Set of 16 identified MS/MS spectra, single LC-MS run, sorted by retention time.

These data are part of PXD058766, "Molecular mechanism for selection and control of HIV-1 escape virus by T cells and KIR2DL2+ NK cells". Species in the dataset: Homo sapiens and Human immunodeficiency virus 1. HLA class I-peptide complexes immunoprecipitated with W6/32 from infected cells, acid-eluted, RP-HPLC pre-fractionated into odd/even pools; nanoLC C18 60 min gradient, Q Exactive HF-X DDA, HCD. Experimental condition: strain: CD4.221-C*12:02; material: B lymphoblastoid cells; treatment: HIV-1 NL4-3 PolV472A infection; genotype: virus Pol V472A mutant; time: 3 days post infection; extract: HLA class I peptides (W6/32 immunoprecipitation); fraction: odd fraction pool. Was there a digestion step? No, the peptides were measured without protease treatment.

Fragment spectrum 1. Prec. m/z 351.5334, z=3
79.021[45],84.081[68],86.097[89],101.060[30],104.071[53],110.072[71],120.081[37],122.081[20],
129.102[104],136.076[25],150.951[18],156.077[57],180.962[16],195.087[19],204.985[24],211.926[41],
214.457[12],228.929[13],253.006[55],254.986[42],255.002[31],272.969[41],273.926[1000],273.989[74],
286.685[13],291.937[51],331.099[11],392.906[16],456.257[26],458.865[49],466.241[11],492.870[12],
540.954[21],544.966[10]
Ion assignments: 156.077 = y1, 456.257 = b4, 84.081 = imm(K-17), 86.097 = imm(L/I), 110.072 = imm(H)
Assignment: IARDAKIEH (prob. 0.90)
Mods: none; Matched intensity: 14%; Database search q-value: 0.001; Residues whose order the peaks leave open: I1-D4, A5-E8

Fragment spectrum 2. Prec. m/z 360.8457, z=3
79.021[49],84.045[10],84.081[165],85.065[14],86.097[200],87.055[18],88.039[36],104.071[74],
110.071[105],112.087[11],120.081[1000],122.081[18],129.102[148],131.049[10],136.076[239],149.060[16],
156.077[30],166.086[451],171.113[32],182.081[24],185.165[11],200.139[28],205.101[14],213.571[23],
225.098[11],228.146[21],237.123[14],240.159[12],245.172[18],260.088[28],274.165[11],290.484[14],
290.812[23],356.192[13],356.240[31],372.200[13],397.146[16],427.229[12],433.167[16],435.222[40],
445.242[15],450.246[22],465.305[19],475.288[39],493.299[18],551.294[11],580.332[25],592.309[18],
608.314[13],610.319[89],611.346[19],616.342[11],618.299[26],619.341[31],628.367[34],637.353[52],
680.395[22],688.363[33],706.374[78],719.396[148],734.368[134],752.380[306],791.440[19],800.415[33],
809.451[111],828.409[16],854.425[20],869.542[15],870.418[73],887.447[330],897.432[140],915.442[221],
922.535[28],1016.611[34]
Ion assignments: 166.086 = y1, 228.146 = b2, 356.240 = b3, 493.299 = b4, 580.332 = b5, 637.353 = b6, 752.380 = b7, 915.442 = b8, 475.288 = b4-18, 619.341 = b6-18, 734.368 = b7-18, 897.432 = b8-18, 465.305 = a4, 887.447 = a8, 200.139 = int(AK), 225.098 = int(HS), 260.088 = int(SGD), 397.146 = int(HSGD), 84.081 = imm(K-17), 88.039 = imm(D), 110.071 = imm(H), 112.087 = imm(R-17), 120.081 = imm(F), 136.076 = imm(Y)
Assignment: RAKHSGDYF (prob. 0.99)
Mods: none; Matched intensity: 66%; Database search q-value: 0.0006; Residues whose order the peaks leave open: R1-A2

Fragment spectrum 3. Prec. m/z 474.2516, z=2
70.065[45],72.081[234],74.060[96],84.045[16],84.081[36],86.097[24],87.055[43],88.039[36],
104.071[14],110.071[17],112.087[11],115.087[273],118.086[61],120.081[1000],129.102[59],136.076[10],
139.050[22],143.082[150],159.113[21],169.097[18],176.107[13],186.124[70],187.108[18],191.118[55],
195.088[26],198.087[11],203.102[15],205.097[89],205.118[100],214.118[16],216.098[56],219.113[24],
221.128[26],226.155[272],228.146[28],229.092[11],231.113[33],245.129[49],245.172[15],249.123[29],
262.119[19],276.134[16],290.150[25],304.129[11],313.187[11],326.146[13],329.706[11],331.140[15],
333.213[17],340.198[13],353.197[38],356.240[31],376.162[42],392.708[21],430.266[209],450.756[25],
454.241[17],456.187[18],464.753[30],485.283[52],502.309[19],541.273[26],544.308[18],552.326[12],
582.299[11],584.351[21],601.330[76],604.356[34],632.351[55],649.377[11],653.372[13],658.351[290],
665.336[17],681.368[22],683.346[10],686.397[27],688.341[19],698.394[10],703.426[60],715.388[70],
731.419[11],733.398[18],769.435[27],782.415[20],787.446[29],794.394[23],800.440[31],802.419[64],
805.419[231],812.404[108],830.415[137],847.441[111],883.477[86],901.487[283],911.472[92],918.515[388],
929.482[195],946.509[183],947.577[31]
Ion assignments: 118.086 = y1, 205.118 = y2, 333.213 = y3, 430.266 = y4, 544.308 = y5, 601.330 = y6, 658.351 = y7, 805.419 = y8, 143.082 = b2, 290.150 = b3, 830.415 = b9, 187.108 = y2-18, 812.404 = b9-18, 115.087 = a2, 802.419 = a9, 191.118 = int(AF-28), 205.097 = int(FG), 219.113 = int(AF), 226.155 = int(PK), 229.092 = int(GGN), 262.119 = int(FGG), 276.134 = int(AFG), 313.187 = int(PKS), 326.146 = int(GGNP), 340.198 = int(NPK), 376.162 = int(FGGN), 70.065 = imm(P), 72.081 = imm(V), 84.081 = imm(K-17), 87.055 = imm(N), 120.081 = imm(F)
Assignment: AAFGGNPKSV (prob. 0.99)
Mods: none; Matched intensity: 55%; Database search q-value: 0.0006; Residues whose order the peaks leave open: none

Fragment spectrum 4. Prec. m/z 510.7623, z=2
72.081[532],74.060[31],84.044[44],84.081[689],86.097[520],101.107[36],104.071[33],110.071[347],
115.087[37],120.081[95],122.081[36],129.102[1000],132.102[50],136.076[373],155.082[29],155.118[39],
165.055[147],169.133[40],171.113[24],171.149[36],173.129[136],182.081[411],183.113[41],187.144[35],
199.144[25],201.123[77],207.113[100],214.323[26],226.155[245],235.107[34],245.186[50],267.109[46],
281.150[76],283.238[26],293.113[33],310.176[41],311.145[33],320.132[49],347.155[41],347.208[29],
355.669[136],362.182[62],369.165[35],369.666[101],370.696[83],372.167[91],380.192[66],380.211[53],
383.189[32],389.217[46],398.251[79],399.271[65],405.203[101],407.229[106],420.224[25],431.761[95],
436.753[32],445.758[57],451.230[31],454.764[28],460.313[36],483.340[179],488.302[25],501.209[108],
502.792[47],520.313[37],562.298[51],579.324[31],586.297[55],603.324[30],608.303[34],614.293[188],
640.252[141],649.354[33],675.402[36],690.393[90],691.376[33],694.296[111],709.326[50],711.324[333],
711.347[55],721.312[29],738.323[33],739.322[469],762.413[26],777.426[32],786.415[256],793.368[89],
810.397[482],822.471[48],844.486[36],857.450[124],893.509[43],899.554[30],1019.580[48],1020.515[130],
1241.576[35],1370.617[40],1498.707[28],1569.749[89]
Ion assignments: 182.081 = y1, 310.176 = y2, 407.229 = y3, 520.313 = y4, 649.354 = y5, 786.415 = y6, 857.450 = y7, 235.107 = b2, 372.167 = b3, 501.209 = b4, 614.293 = b5, 711.347 = b6, 420.224 = b7(2+), 389.217 = y3-18, 207.113 = a2, 586.297 = a5, 1020.515 = prec, 362.182 = int(HEL-18), 380.192 = int(HEL), 451.230 = int(AHEL), 84.044 = imm(E-18), 84.081 = imm(K-17), 86.097 = imm(L/I), 101.107 = imm(K), 110.071 = imm(H), 136.076 = imm(Y)
Assignment: YAHELPKY (prob. 0.99)
Mods: none; Matched intensity: 37%; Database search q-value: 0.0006; Residues whose order the peaks leave open: none
Further peaks fit a co-eluting peptide: KAFSQKSLL, 2+, precursor 511.31. Ions: 132.102 = y1, 245.186 = y2, 347.208 = b3, 460.313 = y4, 562.298 = b5, 675.402 = y6, 690.393 = b6, 777.426 = b7, 822.471 = y7, 893.509 = y8

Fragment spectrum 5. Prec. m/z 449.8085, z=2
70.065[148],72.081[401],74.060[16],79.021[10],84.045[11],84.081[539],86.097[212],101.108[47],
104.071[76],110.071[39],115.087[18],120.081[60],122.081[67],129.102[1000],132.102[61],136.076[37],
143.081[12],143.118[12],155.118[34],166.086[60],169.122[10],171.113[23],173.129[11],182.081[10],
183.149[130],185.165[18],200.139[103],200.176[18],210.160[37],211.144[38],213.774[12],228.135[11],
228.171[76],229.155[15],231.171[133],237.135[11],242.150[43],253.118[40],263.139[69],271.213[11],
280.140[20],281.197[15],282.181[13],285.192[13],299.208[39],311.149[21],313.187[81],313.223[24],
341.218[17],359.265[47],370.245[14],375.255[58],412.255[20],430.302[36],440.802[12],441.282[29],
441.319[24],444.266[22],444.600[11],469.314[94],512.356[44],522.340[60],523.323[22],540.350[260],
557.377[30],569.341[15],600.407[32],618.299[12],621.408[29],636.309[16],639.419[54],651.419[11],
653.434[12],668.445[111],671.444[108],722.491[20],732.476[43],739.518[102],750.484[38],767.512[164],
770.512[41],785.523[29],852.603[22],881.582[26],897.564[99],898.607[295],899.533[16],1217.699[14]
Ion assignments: 132.102 = y1, 231.171 = y2, 359.265 = y3, 430.302 = y4, 600.407 = y6, 671.444 = y7, 770.512 = y8, 228.171 = b2, 299.208 = b3, 469.314 = b5, 540.350 = b6, 668.445 = b7, 767.512 = b8, 210.160 = b2-18, 211.144 = b2-17, 281.197 = b3-18, 282.181 = b3-17, 522.340 = b6-18, 523.323 = b6-17, 651.419 = b7-17, 750.484 = b8-17, 375.255 = b8-18(2+), 101.108 = a1, 200.176 = a2, 271.213 = a3, 441.319 = a5, 512.356 = a6, 739.518 = a8, 440.802 = prec-18(2+), 898.607 = prec, 228.135 = int(VAG), 242.150 = int(AGI), 313.187 = int(AGIA), 313.223 = int(IAK), 341.218 = int(VAGI), 370.245 = int(GIAK), 72.081 = imm(V), 84.081 = imm(K-17), 86.097 = imm(L/I)
Assignment: KVAGIAKVL (prob. 0.99)
Mods: none; Matched intensity: 56%; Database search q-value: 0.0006; Residues whose order the peaks leave open: G4-I5

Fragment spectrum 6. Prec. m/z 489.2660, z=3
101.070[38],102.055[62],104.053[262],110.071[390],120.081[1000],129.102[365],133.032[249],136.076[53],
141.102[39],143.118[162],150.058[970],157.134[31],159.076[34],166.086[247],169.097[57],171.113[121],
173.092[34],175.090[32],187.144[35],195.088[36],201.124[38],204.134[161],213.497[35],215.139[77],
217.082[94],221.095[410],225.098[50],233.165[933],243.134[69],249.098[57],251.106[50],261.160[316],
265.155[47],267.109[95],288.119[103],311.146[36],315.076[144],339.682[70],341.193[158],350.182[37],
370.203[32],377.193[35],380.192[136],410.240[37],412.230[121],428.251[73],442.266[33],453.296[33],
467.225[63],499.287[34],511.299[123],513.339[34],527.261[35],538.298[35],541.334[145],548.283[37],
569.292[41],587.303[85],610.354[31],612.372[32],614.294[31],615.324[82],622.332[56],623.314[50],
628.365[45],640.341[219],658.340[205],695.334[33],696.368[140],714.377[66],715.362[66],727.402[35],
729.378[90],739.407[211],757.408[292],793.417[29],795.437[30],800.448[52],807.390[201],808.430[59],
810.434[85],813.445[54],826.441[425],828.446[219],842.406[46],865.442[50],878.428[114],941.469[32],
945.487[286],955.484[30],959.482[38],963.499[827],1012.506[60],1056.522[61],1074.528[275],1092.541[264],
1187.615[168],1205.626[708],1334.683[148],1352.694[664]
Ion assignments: 204.134 = y2, 341.193 = y3, 412.230 = y4, 511.299 = y5, 739.407 = y7, 963.499 = y9, 1092.541 = y10, 1205.626 = y11, 1352.694 = y12, 261.160 = b2, 640.341 = b5, 826.441 = b7, 955.484 = b8, 129.102 = y1-18, 623.314 = y6-17, 945.487 = y9-18, 1074.528 = y10-18, 1187.615 = y11-18, 1334.683 = y12-18, 622.332 = b5-18, 808.430 = b7-18, 233.165 = a2, 195.088 = int(HG), 215.139 = int(IE-28), 225.098 = int(HS), 243.134 = int(IE), 249.098 = int(EH-18), 267.109 = int(EH), 380.192 = int(IEH), 467.225 = int(IEHS), 527.261 = int(FIEH), 102.055 = imm(E), 110.071 = imm(H), 120.081 = imm(F)
Assignment: LFIEHSVEVAHGK (prob. 0.99)
Mods: none; Matched intensity: 58%; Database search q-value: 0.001; Residues whose order the peaks leave open: G12-K13
Further peaks fit a co-eluting peptide: VAKEISEAM, 2+, precursor 489.25. Ions: 150.058 = y1, 171.113 = b2, 221.095 = y2, 428.251 = b4, 541.334 = b5, 628.365 = b6, 757.408 = b7, 807.390 = y7, 828.446 = b8, 878.428 = y8

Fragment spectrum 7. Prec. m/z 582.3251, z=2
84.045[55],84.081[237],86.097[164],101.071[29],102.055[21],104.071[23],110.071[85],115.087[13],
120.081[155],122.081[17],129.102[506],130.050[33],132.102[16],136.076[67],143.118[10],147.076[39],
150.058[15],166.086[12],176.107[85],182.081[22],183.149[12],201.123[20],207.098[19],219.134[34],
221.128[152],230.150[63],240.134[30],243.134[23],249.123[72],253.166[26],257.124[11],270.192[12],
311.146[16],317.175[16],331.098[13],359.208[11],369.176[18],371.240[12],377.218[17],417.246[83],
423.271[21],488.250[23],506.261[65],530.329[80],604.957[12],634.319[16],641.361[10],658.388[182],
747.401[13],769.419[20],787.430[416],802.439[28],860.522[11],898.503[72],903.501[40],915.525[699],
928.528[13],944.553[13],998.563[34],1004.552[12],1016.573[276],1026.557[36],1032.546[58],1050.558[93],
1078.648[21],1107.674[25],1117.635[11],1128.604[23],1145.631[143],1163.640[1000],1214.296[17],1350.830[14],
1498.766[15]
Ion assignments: 132.102 = y1, 417.246 = y3, 530.329 = y4, 658.388 = y5, 787.430 = y6, 915.525 = y7, 1016.573 = y8, 249.123 = b2, 377.218 = b3, 506.261 = b4, 634.319 = b5, 747.401 = b6, 903.501 = b7, 1032.546 = b8, 243.134 = y2-18, 641.361 = y5-17, 769.419 = y6-18, 898.503 = y7-17, 998.563 = y8-18, 359.208 = b3-18, 488.250 = b4-18, 221.128 = a2, 1004.552 = a8, 1163.640 = prec, 230.150 = int(TK), 270.192 = int(IR), 84.045 = imm(E-18), 84.081 = imm(K-17), 86.097 = imm(L/I), 101.071 = imm(Q), 102.055 = imm(E), 120.081 = imm(F)
Assignment: FTKEQIREL (prob. 0.90); FTKEQLREL (prob. 0.05)
These differ only by I and L, which have the same mass.
Mods: none; Matched intensity: 71%; Residues whose order the peaks leave open: none

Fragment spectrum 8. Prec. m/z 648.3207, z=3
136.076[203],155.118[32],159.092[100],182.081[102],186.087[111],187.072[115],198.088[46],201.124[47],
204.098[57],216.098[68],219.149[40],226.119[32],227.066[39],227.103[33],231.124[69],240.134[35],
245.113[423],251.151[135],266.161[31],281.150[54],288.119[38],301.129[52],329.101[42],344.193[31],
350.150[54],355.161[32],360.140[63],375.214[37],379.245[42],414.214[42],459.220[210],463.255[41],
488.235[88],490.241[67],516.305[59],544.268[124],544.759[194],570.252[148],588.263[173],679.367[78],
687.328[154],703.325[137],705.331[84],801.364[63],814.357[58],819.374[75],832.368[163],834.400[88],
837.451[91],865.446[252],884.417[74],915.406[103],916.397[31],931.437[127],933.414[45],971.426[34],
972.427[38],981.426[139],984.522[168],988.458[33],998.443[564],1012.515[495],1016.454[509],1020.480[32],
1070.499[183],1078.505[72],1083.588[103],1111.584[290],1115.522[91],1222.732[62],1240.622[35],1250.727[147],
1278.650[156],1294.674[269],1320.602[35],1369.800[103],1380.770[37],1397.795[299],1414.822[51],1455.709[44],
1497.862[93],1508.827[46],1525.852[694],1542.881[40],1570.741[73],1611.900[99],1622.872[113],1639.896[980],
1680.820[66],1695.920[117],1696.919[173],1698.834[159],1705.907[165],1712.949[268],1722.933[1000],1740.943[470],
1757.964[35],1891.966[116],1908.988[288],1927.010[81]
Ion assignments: 245.113 = y2, 360.140 = y3, 488.235 = y4, 703.325 = y6, 832.368 = y7, 931.437 = y8, 1078.505 = y9, 266.161 = b2, 379.245 = b3, 516.305 = b4, 679.367 = b5, 865.446 = b6, 1012.515 = b7, 1111.584 = b8, 1240.622 = b9, 1455.709 = b11, 1698.834 = b13, 227.103 = y2-18, 814.357 = y7-18, 1680.820 = b13-18, 837.451 = a6, 984.522 = a7, 1083.588 = a8, 344.193 = int(SQK), 414.214 = int(LHY), 459.220 = int(SQKD), 136.076 = imm(Y), 159.092 = imm(W)
Assignment: KHLHYWFVESQKDPE (prob. 0.99)
Mods: none; Matched intensity: 26%; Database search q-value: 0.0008; Residues whose order the peaks leave open: K1-H2, S10-Q11, P14-E15

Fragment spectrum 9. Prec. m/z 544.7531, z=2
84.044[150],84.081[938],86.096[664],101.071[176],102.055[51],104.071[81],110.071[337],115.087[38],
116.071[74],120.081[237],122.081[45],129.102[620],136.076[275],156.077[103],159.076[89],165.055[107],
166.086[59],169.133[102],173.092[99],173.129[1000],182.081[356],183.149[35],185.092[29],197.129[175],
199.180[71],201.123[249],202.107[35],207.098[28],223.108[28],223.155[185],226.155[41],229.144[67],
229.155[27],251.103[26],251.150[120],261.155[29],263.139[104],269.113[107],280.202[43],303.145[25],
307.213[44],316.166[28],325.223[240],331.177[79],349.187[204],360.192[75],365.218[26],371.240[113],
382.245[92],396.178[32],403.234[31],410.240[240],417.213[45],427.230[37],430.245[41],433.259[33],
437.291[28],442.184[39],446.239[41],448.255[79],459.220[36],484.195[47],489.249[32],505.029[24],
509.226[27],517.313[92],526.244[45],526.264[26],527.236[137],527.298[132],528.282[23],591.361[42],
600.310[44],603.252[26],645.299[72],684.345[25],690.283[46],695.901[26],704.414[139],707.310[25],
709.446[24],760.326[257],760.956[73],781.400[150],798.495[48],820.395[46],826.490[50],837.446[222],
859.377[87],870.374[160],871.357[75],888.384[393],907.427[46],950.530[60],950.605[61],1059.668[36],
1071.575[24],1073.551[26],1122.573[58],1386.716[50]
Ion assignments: 182.081 = y1, 269.113 = y2, 645.299 = y5, 760.326 = y6, 888.384 = y7, 201.123 = b2, 600.310 = b5, 820.395 = b7, 907.427 = b8, 251.103 = y2-18, 870.374 = y7-18, 871.357 = y7-17, 173.129 = a2, 84.044 = imm(Q-17), 86.096 = imm(L/I), 101.071 = imm(Q), 136.076 = imm(Y)
Assignment: SLQDRYGSY (prob. 0.99)
Mods: none; Matched intensity: 35%; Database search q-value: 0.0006; Residues whose order the peaks leave open: S1-L2, Y6-G7

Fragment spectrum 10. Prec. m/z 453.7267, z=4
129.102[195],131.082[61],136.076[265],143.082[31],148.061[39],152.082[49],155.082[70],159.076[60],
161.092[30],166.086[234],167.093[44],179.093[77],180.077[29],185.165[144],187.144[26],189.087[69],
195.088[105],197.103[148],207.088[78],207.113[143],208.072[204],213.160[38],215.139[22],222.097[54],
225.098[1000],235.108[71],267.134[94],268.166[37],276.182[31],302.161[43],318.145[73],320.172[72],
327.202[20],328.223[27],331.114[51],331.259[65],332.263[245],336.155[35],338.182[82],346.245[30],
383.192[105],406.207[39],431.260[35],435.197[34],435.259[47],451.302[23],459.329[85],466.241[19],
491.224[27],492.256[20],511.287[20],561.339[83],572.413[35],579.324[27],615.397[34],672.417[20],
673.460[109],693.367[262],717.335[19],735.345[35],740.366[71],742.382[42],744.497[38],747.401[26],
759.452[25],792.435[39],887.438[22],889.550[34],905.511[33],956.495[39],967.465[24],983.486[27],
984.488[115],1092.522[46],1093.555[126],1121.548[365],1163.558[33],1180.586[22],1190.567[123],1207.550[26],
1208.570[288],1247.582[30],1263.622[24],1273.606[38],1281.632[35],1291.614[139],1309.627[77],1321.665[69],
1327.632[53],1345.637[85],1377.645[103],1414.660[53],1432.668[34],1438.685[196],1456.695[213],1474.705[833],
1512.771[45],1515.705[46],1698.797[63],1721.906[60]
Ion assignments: 166.086 = y1, 267.134 = y2, 491.224 = y4, 735.345 = y6, 1092.522 = y9, 1207.550 = y10, 1377.645 = y12, 1474.705 = y13, 1698.797 = y15, 338.182 = b3, 492.256 = b5, 1321.665 = b12, 336.155 = y3-18, 717.335 = y6-18, 1456.695 = y13-18, 320.172 = b3-18, 268.166 = int(PGL), 383.192 = int(PGLD)
Assignment: ISHPGLDNSRPFHSTF (prob. 0.99)
Mods: none; Matched intensity: 23%; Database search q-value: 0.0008; Residues whose order the peaks leave open: S2-H3, N8-R10, P11-F12, H13-S14

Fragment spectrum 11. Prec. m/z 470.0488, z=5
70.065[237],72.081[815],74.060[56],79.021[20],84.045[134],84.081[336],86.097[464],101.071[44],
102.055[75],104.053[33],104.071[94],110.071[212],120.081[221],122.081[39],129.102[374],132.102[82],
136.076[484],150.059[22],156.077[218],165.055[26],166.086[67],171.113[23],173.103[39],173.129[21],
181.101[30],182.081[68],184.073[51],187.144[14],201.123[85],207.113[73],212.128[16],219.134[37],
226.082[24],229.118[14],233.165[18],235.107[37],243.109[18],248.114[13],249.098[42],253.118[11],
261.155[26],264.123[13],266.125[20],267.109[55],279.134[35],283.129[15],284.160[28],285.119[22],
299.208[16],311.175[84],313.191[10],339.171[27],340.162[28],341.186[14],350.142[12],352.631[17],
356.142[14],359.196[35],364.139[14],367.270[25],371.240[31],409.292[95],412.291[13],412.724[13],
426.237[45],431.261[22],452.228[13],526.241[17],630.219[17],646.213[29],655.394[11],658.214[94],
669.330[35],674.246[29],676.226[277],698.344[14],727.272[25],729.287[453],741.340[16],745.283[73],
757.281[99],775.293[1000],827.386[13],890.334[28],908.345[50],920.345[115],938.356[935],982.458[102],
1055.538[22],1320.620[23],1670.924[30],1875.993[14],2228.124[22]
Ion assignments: 156.077 = y1, 741.340 = y5, 1055.538 = y8, 1875.993 = y14, 229.118 = b2, 266.125 = y2-18, 267.109 = y2-17, 201.123 = a2, 72.081 = imm(V), 84.045 = imm(E-18), 84.081 = imm(K-17), 86.097 = imm(L/I), 101.071 = imm(Q), 102.055 = imm(E), 110.071 = imm(H), 120.081 = imm(F)
Assignment: VENQFREFKLSKVWRDQH (prob. 0.90)
Mods: none; Matched intensity: 31%; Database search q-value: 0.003; Residues whose order the peaks leave open: V1-E2, N3-Q4, F5-L10, S11-V13, W14-Q17

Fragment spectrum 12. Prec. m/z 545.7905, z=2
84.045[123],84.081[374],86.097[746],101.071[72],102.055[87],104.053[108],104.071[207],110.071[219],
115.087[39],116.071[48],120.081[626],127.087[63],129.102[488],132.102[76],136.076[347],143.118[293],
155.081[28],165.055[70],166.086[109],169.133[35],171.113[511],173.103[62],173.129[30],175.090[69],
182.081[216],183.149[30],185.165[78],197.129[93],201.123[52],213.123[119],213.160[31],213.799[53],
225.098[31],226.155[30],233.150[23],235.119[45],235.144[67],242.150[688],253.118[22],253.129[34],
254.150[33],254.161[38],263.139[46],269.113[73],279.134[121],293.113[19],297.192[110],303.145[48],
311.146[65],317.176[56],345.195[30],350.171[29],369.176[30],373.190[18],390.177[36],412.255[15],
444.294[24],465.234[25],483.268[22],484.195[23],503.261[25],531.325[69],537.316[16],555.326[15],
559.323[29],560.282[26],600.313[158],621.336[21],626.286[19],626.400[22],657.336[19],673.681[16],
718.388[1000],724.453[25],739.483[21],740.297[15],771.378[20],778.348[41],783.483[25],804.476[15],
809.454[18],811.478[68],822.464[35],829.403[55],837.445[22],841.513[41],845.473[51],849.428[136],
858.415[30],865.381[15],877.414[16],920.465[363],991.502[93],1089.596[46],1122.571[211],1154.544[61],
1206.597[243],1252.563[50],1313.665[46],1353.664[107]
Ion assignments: 182.081 = y1, 269.113 = y2, 465.234 = y4, 621.336 = y5, 718.388 = y6, 849.428 = y7, 920.465 = y8, 991.502 = y9, 171.113 = b2, 242.150 = b3, 373.190 = b4, 822.464 = b8, 350.171 = y3-18, 143.118 = a2, 345.195 = a4, 537.316 = int(PRPVS), 104.053 = imm(M), 136.076 = imm(Y)
Assignment: VAAMPRPVSY (prob. 0.99)
Mods: none; Matched intensity: 38%; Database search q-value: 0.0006; Residues whose order the peaks leave open: P7-V8

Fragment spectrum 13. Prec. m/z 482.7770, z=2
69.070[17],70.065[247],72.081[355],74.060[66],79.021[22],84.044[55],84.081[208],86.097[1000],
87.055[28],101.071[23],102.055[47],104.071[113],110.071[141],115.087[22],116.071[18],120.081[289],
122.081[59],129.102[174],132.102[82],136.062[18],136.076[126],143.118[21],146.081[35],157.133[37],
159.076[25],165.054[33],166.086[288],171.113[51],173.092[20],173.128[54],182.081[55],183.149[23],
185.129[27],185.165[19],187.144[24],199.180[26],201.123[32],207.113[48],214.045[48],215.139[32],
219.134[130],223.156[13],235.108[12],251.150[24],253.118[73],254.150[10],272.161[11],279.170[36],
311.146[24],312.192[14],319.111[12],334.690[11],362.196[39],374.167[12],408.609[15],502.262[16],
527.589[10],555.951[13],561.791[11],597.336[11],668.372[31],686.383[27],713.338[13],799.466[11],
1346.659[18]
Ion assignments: 166.086 = y1, 279.170 = y2, 201.123 = b2, 686.383 = b7, 799.466 = b8, 312.192 = b3-17, 597.336 = b6-18, 668.372 = b7-18, 334.690 = b7-18(2+), 74.060 = a1, 173.128 = a2, 157.133 = int(AI-28), 173.092 = int(TA), 185.129 = int(AI), 72.081 = imm(V), 84.044 = imm(Q-17), 84.081 = imm(K-17), 86.097 = imm(L/I), 101.071 = imm(Q), 120.081 = imm(F)
Assignment: TVKGQTAIF (prob. 0.85)
Mods: none; Matched intensity: 56%; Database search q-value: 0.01; Residues whose order the peaks leave open: T1-V2, K3-A7

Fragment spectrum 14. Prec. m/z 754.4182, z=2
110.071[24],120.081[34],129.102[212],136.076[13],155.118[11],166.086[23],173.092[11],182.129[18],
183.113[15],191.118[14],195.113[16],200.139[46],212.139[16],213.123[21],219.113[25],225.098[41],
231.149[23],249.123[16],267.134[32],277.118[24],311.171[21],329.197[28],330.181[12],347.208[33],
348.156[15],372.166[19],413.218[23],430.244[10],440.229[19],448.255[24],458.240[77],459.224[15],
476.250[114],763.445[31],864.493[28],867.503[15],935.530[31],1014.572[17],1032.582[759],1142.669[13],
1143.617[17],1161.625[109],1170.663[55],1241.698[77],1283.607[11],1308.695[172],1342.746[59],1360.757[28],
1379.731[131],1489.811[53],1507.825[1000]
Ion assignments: 166.086 = y1, 267.134 = y2, 763.445 = y7, 864.493 = y8, 935.530 = y9, 1032.582 = y10, 1161.625 = y11, 1308.695 = y12, 1379.731 = y13, 200.139 = b2, 347.208 = b3, 476.250 = b4, 1170.663 = b11, 1241.698 = b12, 1342.746 = b13, 249.123 = y2-18, 1014.572 = y10-18, 1143.617 = y11-18, 182.129 = b2-18, 183.113 = b2-17, 329.197 = b3-18, 330.181 = b3-17, 458.240 = b4-18, 459.224 = b4-17, 448.255 = a4, 1142.669 = a11, 1507.825 = prec, 173.092 = int(AT), 191.118 = int(AF-28), 219.113 = int(AF), 277.118 = int(FE), 348.156 = int(AFE), 120.081 = imm(F)
Assignment: KAFEPATGRVIATF (prob. 0.99)
Mods: none; Matched intensity: 84%; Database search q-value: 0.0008; Residues whose order the peaks leave open: G8-I11

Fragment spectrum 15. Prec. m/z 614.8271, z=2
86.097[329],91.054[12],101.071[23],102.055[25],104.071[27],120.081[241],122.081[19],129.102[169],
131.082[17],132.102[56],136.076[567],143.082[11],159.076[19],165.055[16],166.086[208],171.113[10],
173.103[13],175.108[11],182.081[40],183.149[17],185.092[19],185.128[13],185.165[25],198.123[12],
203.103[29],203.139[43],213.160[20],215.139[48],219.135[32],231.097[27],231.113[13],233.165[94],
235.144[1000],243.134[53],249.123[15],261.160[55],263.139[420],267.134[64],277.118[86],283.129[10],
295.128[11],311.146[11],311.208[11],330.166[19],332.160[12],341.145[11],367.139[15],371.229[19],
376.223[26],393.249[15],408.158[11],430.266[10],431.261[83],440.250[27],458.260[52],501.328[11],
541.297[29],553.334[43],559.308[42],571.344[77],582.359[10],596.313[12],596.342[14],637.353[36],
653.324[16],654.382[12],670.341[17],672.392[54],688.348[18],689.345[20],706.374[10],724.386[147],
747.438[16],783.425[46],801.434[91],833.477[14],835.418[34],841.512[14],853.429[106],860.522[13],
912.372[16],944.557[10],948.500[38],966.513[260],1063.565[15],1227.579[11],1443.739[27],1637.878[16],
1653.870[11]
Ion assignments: 166.086 = y1, 295.128 = y2, 637.353 = y5, 724.386 = y6, 853.429 = y7, 966.513 = y8, 263.139 = b2, 376.223 = b3, 833.477 = b7, 1063.565 = b9, 277.118 = y2-18, 706.374 = y6-18, 835.418 = y7-18, 948.500 = y8-18, 235.144 = a2, 185.165 = int(VL-28), 203.103 = int(TE-28), 213.160 = int(VL), 215.139 = int(LT), 231.097 = int(TE), 243.134 = int(LE), 330.166 = int(LES), 430.266 = int(SKLT), 458.260 = int(LESK), 86.097 = imm(L/I), 102.055 = imm(E), 120.081 = imm(F), 136.076 = imm(Y)
Assignment: YVLESKLTEF (prob. 0.99)
Mods: none; Matched intensity: 70%; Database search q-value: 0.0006; Residues whose order the peaks leave open: Y1-V2, K6-L7

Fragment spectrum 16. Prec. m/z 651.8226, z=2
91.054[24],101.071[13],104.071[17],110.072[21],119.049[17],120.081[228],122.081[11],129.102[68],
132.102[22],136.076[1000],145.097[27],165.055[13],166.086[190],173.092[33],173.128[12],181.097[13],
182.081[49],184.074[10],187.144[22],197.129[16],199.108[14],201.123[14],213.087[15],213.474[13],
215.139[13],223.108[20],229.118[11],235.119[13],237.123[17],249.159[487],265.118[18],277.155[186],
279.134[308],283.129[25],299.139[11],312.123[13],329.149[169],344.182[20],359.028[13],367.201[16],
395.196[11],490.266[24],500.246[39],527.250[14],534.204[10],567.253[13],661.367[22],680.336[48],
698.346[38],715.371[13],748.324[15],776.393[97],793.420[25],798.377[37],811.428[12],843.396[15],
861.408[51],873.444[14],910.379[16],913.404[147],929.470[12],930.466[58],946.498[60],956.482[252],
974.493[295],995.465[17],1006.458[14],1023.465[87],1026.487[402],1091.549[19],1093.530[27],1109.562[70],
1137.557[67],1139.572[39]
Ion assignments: 166.086 = y1, 329.149 = y2, 527.250 = y4, 798.377 = y6, 913.404 = y7, 1026.487 = y8, 1139.572 = y9, 277.155 = b2, 661.367 = b5, 776.393 = b6, 873.444 = b7, 974.493 = b8, 1137.557 = b9, 956.482 = b8-18, 249.159 = a2, 946.498 = a8, 1109.562 = a9, 181.097 = int(PT-18), 199.108 = int(PT), 201.123 = int(ID-28), 213.087 = int(DP), 229.118 = int(ID), 237.123 = int(TY-28), 265.118 = int(TY), 500.246 = int(IDRD), 120.081 = imm(F), 136.076 = imm(Y)
Assignment: YLIDRDPTYF (prob. 0.99)
Mods: none; Matched intensity: 74%; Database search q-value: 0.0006; Residues whose order the peaks leave open: none